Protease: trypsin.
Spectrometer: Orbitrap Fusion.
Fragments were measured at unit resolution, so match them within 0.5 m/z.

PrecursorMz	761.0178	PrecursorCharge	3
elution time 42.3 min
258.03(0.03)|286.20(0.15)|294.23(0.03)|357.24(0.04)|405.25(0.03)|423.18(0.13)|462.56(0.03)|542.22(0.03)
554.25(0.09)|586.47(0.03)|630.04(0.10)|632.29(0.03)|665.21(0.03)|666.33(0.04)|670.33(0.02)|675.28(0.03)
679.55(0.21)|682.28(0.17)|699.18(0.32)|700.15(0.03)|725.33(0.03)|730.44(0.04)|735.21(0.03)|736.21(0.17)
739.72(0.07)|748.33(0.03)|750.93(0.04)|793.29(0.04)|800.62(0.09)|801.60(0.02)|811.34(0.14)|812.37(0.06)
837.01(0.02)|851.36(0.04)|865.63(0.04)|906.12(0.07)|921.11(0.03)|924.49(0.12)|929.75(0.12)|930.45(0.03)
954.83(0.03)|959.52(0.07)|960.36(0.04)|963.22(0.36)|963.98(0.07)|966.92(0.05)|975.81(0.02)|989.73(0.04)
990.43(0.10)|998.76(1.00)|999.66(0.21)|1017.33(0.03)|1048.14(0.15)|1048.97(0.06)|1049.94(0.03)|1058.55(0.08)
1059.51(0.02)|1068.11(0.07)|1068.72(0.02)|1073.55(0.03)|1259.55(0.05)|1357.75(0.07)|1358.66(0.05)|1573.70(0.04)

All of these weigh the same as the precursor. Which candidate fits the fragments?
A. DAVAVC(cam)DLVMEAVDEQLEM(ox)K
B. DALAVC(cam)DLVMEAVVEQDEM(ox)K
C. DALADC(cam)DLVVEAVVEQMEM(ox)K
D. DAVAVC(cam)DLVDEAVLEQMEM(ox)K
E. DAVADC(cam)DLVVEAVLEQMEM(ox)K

E = DAVADC(cam)DLVVEAVLEQMEM(ox)K. Match counts for b and y ions: 8 for A, 6 for B, 6 for C, 14 for D and 16 for E.

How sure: firm
Explained peaks:
mz,ion
294.23,y2
423.18,y3
554.25,y4
682.28,y5
811.34,y6
924.49,y7
963.22,y16++
998.76,y17++
1048.14,y18++
286.20,b3
357.24,b4
632.29,b6
959.52,b9
1058.55,b10
630.04,b12++
1357.75,b13
679.55,b13++
736.21,b14++
800.62,b15++
929.75,b17++
1068.11,b19++
405.25,y3-H2O
793.29,y6-H2O
670.33,b13-H2O++
921.11,b17-H2O++
812.37,y6 iso1
960.36,b9 iso1
1059.51,b10 iso1
1358.66,b13 iso1